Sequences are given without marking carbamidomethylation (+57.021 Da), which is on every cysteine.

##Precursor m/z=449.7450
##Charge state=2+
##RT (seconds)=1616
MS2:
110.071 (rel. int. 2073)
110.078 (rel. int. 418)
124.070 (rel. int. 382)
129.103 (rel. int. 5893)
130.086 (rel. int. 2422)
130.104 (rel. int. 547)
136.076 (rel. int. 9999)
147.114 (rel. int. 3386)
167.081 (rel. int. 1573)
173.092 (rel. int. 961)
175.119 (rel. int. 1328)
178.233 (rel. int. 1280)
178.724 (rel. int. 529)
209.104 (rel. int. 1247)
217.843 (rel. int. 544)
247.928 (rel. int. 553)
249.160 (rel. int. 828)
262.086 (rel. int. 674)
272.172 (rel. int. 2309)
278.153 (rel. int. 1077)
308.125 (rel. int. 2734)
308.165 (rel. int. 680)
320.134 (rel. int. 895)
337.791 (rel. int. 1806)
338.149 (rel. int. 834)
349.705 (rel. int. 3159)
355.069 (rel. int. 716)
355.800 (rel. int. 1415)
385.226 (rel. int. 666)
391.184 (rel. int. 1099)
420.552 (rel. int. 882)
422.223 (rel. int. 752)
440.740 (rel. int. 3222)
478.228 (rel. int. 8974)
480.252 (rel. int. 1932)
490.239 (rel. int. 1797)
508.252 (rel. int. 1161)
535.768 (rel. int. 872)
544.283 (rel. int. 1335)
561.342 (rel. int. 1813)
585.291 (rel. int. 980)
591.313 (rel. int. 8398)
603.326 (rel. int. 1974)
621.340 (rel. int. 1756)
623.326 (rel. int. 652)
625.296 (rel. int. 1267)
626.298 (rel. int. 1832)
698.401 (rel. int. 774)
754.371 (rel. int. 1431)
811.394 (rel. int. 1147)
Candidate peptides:
1. EAHAVLMK (secure, 99%)
Modifications: none
Calculated monoisotopic mass: 897.4742 Da
Bonds covered: 6 of 7
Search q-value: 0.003
Assigned peaks: 147.114 is y1 | 278.153 is y2 | 561.342 is y5 | 698.401 is y6 | 349.705 is y6^2 | 385.226 is y7^2 | 338.149 is b3 | 508.252 is b5 | 621.340 is b6 | 129.103 is y1-18 | 130.086 is y1-17 | 320.134 is b3-18 | 490.239 is b5-18 | 603.326 is b6-18 | 173.092 is a2 | 440.740 is parent-18^2 | 110.071 is imm H | 130.104 is y1-18 13C

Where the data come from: Cleaved with trypsin. Mass spectrometer: Orbitrap Fusion Lumos. Fragmentation method: HCD.